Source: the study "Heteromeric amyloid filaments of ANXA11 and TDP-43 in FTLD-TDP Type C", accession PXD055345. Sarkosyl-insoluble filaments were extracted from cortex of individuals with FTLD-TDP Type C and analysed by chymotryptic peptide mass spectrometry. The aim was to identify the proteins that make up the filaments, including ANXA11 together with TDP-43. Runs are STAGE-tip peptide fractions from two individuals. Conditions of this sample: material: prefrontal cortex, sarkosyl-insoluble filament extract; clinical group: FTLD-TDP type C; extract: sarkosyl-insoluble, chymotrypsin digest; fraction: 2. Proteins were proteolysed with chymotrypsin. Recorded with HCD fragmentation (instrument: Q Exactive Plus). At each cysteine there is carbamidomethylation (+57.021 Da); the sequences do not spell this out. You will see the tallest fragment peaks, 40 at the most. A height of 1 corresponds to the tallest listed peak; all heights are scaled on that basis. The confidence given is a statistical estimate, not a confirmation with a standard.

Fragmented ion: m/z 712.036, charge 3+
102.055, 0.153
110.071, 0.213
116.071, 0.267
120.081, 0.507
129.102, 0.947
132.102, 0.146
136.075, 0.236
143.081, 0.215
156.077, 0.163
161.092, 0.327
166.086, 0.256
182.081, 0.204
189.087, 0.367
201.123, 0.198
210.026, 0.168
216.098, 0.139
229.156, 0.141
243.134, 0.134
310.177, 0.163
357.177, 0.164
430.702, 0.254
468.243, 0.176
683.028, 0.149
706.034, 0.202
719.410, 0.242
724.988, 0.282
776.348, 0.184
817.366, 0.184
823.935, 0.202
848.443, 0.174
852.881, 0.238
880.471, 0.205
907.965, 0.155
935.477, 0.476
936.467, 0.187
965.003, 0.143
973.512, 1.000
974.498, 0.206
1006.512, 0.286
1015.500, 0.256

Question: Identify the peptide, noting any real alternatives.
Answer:
#1 STGELLREELASESERSKL - almost certain, 99%

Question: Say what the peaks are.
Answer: 102.055 Imm-E; 132.102 y1; 161.092 a2; 189.087 b2; 243.134 internal-EL; 468.243 y8^2; 683.028 y18^3; 706.034 precursor-H2O^3; 719.410 y6; 823.935 y14^2; 848.443 y7; 880.471 y15^2; 935.477 y8; 965.003 y17-NH3^2; 973.512 y17^2; 1006.512 y9; 1015.500 b9